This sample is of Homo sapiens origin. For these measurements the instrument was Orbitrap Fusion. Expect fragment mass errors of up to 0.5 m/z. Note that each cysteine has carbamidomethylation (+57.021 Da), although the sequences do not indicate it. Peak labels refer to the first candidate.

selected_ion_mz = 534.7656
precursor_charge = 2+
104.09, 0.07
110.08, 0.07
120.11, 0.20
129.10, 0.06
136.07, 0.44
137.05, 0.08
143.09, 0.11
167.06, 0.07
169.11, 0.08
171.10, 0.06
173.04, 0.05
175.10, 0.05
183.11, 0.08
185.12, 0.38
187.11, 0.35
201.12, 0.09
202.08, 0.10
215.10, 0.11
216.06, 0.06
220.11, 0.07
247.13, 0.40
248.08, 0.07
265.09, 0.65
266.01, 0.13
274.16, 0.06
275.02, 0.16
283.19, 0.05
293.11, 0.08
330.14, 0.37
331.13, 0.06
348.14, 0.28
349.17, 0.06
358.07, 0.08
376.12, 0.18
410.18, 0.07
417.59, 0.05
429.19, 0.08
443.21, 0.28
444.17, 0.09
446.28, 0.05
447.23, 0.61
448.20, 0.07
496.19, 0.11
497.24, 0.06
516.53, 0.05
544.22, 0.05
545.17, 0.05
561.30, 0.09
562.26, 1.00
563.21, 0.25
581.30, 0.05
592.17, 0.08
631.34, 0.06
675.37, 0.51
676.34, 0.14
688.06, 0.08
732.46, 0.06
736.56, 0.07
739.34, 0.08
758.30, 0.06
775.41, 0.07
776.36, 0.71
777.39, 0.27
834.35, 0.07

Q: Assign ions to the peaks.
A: y1+ at 185.12; y2+ at 348.14; y3+ at 447.23; y4+ at 562.26; y5+ at 675.37; y6+ at 776.36; b2+ at 293.11; y1-H2O+ at 167.06; y2-H2O+ at 330.14; y3-H2O+ at 429.19; y4-H2O+ at 544.22; y6-H2O+ at 758.30; b2-H2O+ at 275.02; b3-H2O+ at 376.12; a2+ at 265.09; imm Y at 136.07; y3+ M+1 at 448.20; y4+ M+1 at 563.21; y5+ M+1 at 676.34; y6+ M+1 at 777.39

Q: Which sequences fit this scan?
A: EYTLDVYR[Label:13C(6)15N(4)] 99%